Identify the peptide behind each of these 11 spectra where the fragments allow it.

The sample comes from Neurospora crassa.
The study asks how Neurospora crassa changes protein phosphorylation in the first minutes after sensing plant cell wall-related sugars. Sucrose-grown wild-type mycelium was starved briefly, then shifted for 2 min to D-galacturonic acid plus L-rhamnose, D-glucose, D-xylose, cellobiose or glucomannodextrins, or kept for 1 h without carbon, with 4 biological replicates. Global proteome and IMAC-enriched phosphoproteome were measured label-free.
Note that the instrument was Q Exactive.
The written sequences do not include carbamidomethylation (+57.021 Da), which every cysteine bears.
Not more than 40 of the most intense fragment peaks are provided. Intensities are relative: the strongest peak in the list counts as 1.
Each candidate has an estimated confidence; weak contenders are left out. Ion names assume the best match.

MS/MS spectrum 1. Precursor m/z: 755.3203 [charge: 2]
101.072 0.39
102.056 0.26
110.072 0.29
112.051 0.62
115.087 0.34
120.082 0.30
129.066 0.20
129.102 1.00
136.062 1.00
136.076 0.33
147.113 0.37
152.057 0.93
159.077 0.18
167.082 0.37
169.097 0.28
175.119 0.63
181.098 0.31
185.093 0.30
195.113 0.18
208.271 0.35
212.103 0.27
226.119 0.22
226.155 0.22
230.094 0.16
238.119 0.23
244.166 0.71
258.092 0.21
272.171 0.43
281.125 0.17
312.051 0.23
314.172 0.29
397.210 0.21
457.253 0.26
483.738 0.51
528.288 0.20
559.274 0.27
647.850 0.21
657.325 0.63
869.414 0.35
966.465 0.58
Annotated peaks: a1+ (101.072), Imm-E (102.056), Imm-F (120.082), y1+ (175.119), b2-H3PO4+ (212.103), int. APG (226.119), y5+ (457.253), y10++ (483.738), y6+ (528.288), y9+ (869.414), y10+ (966.465)
Suggested sequence: QT[Phospho]SFPPDEAPGGAR
Certainty: 55%
Alternative assignments: QTS[Phospho]FPPDEAPGGAR (40%)

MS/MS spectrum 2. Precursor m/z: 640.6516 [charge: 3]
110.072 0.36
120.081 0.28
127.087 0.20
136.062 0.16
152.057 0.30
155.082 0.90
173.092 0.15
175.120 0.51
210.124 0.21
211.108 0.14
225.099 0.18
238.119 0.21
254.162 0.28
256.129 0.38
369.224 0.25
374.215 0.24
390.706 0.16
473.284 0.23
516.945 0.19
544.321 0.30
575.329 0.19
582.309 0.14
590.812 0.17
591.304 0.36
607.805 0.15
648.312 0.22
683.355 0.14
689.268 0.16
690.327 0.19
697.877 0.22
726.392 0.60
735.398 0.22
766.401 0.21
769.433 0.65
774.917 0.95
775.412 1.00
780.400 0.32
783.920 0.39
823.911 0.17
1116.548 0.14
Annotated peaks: b2-H2O+ (155.082), b2+ (173.092), y1+ (175.120), b3-H2O+ (256.129), y4+ (374.215), y5+ (473.284), y6+ (544.321), y12-H3PO4++ (590.812), y13++ (690.327), y14-H3PO4++ (697.877), y15-H3PO4++ (726.392), y8+ (769.433), y16-H3PO4++ (774.917), y16-H3PO4++ 13C (775.412), y16++ (823.911)
Suggested sequence: ATTPGLTGRES[Phospho]PQAVAGAR
Certainty: 98%

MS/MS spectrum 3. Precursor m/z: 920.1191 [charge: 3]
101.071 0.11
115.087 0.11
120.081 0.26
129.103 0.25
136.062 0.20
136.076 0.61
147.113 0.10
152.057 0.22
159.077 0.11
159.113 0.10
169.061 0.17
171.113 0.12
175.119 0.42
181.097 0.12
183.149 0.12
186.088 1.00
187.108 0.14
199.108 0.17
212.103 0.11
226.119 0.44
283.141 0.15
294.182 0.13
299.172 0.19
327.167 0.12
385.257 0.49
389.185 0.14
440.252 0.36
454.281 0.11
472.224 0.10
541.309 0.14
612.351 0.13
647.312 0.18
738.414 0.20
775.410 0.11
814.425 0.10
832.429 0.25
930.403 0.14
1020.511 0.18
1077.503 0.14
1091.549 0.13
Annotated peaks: no assignments
Suggested sequence: not identified

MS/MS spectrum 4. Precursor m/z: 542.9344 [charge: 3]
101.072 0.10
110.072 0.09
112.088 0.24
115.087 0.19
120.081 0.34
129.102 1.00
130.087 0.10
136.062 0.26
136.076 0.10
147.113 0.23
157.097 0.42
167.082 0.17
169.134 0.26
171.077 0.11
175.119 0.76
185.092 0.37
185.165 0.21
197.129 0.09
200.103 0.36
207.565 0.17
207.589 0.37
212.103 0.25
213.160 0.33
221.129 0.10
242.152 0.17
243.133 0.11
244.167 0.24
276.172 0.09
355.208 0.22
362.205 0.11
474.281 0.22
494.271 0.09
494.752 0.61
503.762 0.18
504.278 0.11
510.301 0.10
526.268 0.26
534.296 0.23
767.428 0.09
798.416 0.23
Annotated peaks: no assignments
Suggested sequence: none found

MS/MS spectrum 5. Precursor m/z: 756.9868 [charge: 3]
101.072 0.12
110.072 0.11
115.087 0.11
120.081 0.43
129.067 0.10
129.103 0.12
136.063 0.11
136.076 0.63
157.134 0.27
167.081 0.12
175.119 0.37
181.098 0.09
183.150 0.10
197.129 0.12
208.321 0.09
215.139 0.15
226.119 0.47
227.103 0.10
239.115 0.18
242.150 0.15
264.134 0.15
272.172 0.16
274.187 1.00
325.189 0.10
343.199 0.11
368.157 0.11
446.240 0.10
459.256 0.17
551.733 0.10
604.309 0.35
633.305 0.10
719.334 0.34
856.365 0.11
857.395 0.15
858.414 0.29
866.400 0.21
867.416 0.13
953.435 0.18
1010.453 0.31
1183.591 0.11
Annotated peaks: a2+ (101.072), Imm-F (120.081), b2+ (129.067), Imm-Y (136.076), y1+ (175.119), int. IT-H2O (197.129), int. IT (215.139), b3+ (242.150), y2+ (274.187), b4-H2O+ (325.189), b4+ (343.199), y5+ (604.309), y6+ (719.334), y7+ (866.400), y7+ 13C (867.416), y8+ (953.435), y9+ (1010.453)
Suggested sequence: GAITGNETAS[Phospho]NYGSFDNTDVR
Certainty: 60%
Alternative assignments: GAITGNET[Phospho]ASNYGSFDNTDVR (30%)

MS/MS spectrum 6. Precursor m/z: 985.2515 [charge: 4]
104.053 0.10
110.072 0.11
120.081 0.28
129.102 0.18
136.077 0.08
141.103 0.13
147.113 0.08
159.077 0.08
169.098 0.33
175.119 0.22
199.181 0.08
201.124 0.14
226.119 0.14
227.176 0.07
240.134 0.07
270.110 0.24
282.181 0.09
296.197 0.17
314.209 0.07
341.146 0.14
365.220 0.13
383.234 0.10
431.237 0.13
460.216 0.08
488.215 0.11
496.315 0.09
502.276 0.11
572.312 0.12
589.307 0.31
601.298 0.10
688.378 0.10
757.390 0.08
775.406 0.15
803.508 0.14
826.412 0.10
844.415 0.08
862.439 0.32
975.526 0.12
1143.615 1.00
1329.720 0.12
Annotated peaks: no assignments
Suggested sequence: unidentified

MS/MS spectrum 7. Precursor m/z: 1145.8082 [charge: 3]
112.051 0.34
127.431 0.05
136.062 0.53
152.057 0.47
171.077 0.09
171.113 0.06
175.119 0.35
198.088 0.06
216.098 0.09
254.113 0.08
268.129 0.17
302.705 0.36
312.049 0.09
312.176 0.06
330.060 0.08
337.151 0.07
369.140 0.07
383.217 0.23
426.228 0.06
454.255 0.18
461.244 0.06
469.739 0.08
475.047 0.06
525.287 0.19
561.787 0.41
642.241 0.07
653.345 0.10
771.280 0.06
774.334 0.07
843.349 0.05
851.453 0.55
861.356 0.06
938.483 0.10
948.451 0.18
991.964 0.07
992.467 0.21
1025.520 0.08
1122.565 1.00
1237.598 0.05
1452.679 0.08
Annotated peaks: no assignments
Suggested sequence: no peptide assigned

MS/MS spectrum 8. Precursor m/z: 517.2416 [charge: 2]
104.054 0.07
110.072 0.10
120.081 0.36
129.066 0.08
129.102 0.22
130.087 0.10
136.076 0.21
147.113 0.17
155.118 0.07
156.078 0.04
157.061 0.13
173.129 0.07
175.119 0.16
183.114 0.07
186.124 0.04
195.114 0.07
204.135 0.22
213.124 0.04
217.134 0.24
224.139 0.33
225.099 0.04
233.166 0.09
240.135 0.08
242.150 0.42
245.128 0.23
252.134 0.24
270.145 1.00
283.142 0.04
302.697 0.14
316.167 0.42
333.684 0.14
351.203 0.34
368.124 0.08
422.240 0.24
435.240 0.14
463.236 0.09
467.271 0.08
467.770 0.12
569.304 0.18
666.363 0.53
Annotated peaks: Imm-F (120.081), y1-H2O+ (129.102), y1-NH3+ (130.087), y1+ (147.113), b2-H3PO4+ (157.061), y2-H2O+ (186.124), y2+ (204.135), int. PF-CO (217.134), int. PF (245.128), b3-H3PO4+ (270.145), int. PFA (316.167), y6++ (333.684), y3+ (351.203), b3+ (368.124), y4+ (422.240), int. PFAF (463.236), y5+ (569.304), y6+ (666.363)
Suggested sequence: SS[Phospho]LPFAFGK
Certainty: 65%
Alternative assignments: S[Phospho]SLPFAFGK (35%)

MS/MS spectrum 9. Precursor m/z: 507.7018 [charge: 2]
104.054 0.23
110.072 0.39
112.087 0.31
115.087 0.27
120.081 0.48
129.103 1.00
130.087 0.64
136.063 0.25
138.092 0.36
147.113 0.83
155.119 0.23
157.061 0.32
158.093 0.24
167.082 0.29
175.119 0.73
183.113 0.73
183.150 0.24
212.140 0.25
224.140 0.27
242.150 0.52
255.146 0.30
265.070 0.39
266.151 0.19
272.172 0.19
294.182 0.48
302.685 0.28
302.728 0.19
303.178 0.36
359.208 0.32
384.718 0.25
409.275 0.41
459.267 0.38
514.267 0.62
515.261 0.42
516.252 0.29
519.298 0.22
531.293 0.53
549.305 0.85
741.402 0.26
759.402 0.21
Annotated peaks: Imm-F (120.081), y1-H2O+ (129.103), y1-NH3+ (130.087), y1+ (147.113), b2-H3PO4+ (157.061), y2+ (294.182), y5-H3PO4+ (549.305)
Suggested sequence: SS[Phospho]IS[Phospho]SVFK
Certainty: 35%
Alternative assignments: S[Phospho]SIS[Phospho]SVFK (30%); SS[Phospho]ISS[Phospho]VFK (20%); S[Phospho]SISS[Phospho]VFK (15%)

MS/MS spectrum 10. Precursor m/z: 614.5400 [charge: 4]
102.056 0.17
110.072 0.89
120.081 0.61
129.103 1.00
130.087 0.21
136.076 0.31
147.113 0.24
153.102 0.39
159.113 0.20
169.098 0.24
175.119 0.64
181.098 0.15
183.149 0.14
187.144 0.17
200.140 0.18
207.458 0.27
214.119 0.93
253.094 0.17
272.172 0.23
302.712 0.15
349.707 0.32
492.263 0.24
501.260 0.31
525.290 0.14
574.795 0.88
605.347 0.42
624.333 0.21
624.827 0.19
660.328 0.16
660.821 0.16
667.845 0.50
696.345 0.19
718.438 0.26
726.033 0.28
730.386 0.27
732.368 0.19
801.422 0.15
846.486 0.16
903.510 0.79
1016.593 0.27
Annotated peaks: no assignments
Suggested sequence: none found

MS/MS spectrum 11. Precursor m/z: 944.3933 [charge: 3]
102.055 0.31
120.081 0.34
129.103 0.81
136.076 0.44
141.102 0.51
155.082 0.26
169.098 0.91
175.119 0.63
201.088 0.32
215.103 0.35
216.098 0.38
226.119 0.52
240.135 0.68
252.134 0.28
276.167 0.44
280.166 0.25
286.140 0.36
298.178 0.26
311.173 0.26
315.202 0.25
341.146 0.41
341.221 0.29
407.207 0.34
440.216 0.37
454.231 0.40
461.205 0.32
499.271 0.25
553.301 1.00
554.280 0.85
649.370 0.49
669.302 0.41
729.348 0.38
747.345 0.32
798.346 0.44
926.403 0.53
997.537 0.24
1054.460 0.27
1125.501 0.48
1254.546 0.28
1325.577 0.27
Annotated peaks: no assignments
Suggested sequence: unknown